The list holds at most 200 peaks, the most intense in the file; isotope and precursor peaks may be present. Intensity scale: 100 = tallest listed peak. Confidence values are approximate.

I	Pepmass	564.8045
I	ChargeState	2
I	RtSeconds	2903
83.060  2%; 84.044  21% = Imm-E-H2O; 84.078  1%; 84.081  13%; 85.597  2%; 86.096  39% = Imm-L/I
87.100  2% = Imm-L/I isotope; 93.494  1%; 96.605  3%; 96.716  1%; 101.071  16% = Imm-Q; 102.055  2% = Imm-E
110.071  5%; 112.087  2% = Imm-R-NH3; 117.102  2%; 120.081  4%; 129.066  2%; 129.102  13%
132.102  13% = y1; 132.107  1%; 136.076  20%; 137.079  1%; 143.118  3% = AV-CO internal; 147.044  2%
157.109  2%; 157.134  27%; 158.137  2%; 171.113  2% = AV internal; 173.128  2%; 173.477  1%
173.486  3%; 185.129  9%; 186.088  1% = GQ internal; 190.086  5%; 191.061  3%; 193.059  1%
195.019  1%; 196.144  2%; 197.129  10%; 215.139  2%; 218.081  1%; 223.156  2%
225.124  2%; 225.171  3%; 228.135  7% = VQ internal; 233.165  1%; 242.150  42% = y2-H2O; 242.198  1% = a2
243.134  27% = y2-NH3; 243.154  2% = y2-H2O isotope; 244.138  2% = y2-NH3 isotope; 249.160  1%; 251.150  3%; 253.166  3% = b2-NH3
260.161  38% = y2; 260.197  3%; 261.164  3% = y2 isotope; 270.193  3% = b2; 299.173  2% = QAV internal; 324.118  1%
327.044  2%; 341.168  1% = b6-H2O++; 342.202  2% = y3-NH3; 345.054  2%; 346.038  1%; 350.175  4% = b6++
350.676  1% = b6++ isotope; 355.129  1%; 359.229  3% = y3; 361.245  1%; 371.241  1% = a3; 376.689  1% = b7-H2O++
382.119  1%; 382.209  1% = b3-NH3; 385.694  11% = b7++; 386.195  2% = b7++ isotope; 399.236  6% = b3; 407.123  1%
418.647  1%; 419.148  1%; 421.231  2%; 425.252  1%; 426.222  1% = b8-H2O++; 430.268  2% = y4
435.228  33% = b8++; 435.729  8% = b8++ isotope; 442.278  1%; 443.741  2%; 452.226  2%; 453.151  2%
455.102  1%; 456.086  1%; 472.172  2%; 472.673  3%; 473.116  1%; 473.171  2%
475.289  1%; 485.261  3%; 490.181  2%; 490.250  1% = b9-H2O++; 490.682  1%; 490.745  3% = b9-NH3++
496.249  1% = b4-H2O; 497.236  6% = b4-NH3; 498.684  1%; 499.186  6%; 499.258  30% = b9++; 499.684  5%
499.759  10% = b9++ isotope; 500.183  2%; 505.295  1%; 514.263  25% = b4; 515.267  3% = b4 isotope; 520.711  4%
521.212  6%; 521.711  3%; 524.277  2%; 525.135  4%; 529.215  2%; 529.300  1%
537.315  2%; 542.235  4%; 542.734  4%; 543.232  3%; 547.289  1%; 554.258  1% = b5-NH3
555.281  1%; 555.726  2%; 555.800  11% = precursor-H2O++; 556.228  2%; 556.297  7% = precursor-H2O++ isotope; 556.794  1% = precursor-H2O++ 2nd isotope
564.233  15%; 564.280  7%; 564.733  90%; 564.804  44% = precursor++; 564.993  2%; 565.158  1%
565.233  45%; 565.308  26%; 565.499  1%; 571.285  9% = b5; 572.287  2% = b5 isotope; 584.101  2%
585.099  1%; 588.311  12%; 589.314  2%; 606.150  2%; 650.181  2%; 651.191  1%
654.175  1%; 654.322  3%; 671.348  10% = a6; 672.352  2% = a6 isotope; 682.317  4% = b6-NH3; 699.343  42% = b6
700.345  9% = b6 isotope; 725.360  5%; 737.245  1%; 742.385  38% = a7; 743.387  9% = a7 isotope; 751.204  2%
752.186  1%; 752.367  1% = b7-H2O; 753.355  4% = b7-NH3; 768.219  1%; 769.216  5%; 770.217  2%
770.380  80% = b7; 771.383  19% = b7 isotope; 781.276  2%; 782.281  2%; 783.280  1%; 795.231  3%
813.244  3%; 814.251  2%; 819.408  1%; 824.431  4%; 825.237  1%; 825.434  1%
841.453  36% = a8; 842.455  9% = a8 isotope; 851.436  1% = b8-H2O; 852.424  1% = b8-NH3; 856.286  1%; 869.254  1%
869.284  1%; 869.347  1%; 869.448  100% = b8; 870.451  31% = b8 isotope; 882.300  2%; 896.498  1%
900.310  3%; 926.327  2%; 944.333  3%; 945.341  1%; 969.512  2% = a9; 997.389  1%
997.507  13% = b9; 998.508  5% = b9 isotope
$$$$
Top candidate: RLEDGQAVQL
Conf.: very strong
PTMs: none | Monoisotopic mass: 1127.5935 Da | Precursor error: +0.9 ppm | Explained intensity: 63% | Bond coverage: 8 of 9 | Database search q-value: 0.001 | Protein match: Zinc finger protein 143 (ZNF143, P52747) | Protein's organism: Homo sapiens | Order not shown by the fragments: R1-L2

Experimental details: Organism of origin: Homo sapiens. Recorded for this sample: run type: fraction series; strain: SK-N-MC expressing HLA-A*02:01; material: cells; health: Ewing sarcoma; treatment: interferon gamma; dose: 100 IU/mL; time: 24 h; extract: HLA class I peptides (bb7.2 immunoprecipitation); fraction: 6. Digestion enzyme: none used. These are HCD spectra acquired on Orbitrap Fusion.